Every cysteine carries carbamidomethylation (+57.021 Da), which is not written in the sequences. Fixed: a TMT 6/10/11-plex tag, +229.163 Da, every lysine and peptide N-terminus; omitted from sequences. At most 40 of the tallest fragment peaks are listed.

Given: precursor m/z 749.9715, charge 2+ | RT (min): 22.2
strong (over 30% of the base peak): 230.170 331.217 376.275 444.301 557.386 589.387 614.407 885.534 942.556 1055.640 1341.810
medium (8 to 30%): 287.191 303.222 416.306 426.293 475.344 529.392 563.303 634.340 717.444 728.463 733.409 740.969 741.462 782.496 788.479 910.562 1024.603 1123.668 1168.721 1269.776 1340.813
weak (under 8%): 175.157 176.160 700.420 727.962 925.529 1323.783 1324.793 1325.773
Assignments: 376.275 -> y1, 475.344 -> y2, 589.387 -> y3, 717.444 -> y4, 788.479 -> y5, 885.534 -> y6, 942.556 -> y7, 1055.640 -> y8, 1168.721 -> y9, 331.217 -> b1, 444.301 -> b2, 557.386 -> b3, 614.407 -> b4, 782.496 -> b6, 910.562 -> b7, 1024.603 -> b8, 1123.668 -> b9, 700.420 -> y4-NH3, 925.529 -> y7-NH3, 426.293 -> b2-H2O, 303.222 -> a1, 416.306 -> a2, 529.392 -> a3, 740.969 -> prec-H2O++, 741.462 -> prec-NH3++, 230.170 -> intact tag
Proposed sequence: TILGPAQNVK (near certain, 99%)
PTMs: only the fixed ones; Calculated monoisotopic mass: 1497.9285 Da; Intensity explained: 81%; Bond coverage: 9 of 9; Neutral mass: 1497.928 Da

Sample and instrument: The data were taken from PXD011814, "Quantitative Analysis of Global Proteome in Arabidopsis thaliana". The biological material was derived from Arabidopsis thaliana. Enzyme: trypsin. Which instrument and fragmentation? Q Exactive and HCD.